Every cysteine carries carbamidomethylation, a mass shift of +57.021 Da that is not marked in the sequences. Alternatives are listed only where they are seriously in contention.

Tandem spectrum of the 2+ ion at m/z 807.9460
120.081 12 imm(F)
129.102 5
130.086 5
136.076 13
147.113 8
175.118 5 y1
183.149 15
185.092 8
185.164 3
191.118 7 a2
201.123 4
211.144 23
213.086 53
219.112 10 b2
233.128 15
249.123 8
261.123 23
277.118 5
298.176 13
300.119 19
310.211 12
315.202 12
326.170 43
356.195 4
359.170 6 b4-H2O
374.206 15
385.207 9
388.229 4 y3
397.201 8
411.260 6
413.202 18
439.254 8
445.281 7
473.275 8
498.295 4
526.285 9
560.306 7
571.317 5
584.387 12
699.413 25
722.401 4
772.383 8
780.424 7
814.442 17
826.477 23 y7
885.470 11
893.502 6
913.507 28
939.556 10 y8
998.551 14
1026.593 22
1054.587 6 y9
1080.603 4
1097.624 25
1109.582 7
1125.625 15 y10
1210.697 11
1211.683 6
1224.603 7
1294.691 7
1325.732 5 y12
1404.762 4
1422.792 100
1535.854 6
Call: AFASIADLPLIDVNR (fairly confident, 90%)
Elemental formula: C73H119N19O22 | Calculated mass: 1613.8777 Da | Precursor error: -0.2 ppm | Matched intensity: 12% | Cleavages seen: 8 of 14 | Order taken from the database: A1-F2, S4-I5, P9-D12, V13-N14
Likely also present: YPLVSPDIIPDIAIVDDRIPAK/3 at m/z 807.45, with y1 147.11, b2 261.12, y3 315.20, b3 374.21, b4 473.28, b5 560.31, y5 584.39, y6 699.41, b7 772.38, y7 814.44, b8 885.47, y8 913.51, b9 998.55, y9 1026.59, y10 1097.62, y13 1422.79

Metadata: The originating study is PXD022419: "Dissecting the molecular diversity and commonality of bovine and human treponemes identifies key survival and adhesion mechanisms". The sample: material: cell pellet. Digestion was done with trypsin. Mass spectrometer used: Q Exactive.